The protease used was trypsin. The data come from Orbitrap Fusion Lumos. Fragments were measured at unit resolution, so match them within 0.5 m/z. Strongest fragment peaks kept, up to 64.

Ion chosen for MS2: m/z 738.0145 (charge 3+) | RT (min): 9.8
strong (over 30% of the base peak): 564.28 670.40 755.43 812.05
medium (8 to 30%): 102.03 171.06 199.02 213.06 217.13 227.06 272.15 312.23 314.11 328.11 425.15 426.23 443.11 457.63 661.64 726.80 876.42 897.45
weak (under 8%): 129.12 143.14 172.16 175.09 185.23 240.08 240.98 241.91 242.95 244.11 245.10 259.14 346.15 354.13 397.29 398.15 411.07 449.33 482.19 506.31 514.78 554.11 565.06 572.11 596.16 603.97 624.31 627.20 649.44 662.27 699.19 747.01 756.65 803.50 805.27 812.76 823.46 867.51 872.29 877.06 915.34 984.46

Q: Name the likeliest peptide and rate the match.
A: EDSEELGLPDVNPTC[Carbamidomethyl]QRPR
Conf.: 0.99

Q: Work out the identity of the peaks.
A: 755.43 is y13(2+); 670.40 is y11(2+); 564.28 is y9(2+); 812.05 is y14(2+); 876.42 is y15(2+); 217.13 is a2; 726.80 is y12(2+); 457.63 is y7(2+); 897.45 is y7-NH3; 272.15 is y2; 443.11 is b4-H2O; 227.06 is b2-H2O; 102.03 is a1; 314.11 is b3-H2O; 245.10 is b2; 984.46 is y17(2+); 175.09 is y1

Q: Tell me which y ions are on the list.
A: y1, y2, y7, y9, y11, y12, y13, y14, y15 and y17.